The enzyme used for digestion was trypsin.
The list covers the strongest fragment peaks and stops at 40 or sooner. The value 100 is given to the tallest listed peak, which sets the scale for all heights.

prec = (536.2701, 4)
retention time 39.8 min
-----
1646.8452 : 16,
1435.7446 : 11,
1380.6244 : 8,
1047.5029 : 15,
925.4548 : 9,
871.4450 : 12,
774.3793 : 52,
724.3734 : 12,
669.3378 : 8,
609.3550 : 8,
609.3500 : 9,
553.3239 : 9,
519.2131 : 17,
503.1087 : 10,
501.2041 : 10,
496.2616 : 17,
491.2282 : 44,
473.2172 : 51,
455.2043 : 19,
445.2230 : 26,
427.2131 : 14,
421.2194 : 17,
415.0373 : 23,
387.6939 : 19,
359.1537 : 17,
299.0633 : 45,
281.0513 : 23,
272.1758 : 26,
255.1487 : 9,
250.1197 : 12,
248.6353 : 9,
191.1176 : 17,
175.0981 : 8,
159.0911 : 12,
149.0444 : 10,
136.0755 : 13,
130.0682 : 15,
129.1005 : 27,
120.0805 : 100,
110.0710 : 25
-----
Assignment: FANYPNHSGLGLFDIHSPR
Estimated probability: 0.90
Close rivals: none
Chemical formula: C98H140N28O27
Theoretical neutral mass: 2141.0443 Da
Matched intensity: 36%
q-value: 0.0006
Peak labels: 120.0805 [imm F]; 272.1758 [y2]; 110.0710 [imm H]; 496.2616 [y4]; 191.1176 [a2]; 1646.8452 [y15]; 427.2131 [y7-H2O^2+]; 136.0755 [imm Y]; 724.3734 [y6]; 871.4450 [y7]; 1435.7446 [y13]; 609.3500 [y5]; 255.1487 [y2-NH3]; 248.6353 [y4^2+]